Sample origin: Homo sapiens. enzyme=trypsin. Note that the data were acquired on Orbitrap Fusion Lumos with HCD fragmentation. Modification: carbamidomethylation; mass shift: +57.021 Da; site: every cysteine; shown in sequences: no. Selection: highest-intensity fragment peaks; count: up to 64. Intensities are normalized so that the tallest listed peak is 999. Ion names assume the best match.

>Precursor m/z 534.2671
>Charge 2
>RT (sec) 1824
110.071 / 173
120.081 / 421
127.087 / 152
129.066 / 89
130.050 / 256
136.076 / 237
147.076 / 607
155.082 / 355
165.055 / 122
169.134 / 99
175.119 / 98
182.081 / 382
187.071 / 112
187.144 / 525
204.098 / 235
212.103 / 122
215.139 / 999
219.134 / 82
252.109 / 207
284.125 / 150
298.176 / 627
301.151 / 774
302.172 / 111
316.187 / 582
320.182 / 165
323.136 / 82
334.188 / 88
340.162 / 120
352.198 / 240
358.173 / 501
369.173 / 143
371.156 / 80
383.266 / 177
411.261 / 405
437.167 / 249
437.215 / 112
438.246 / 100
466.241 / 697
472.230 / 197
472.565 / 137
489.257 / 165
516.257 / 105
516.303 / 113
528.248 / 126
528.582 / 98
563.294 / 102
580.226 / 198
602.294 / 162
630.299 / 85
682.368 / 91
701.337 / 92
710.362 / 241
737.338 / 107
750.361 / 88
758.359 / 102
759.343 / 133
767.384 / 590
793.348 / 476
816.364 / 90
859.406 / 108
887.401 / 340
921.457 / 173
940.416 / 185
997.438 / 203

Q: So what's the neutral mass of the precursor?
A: Mass (neutral) 1066.520 Da, computed as (m/z − 1.00728) × 2.

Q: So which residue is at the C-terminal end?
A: It is glutamine (Q).

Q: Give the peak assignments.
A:
| m/z | ion |
|---|---|
| 147.076 | y1 |
| 204.098 | y2 |
| 301.151 | y3 |
| 358.173 | y4 |
| 602.294 | y6 |
| 215.139 | b2 |
| 352.198 | b3 |
| 466.241 | b4 |
| 563.294 | b5 |
| 710.362 | b6 |
| 767.384 | b7 |
| 921.457 | b9 |
| 129.066 | y1-H2O |
| 130.050 | y1-NH3 |
| 187.071 | y2-NH3 |
| 284.125 | y3-NH3 |
| 340.162 | y4-H2O |
| 334.188 | b3-H2O |
| 750.361 | b7-NH3 |
| 187.144 | a2 |
| 438.246 | a4 |
| 682.368 | a6 |
| 127.087 | GP-CO internal |
| 155.082 | GP internal |
| 212.103 | NP internal |
| 252.109 | HN internal |
| 110.071 | H immonium |
| 120.081 | F immonium |

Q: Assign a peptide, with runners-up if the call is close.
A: ITHNPFGPGQ (0.99)

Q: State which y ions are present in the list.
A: y1, y2, y3, y4 and y6.

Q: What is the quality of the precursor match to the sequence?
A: The theoretical value, m/z 534.2671, yields a relative error of +0.1 ppm.

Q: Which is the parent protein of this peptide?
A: Galectin-4 (LGALS4, P56470), residues 263 to 272.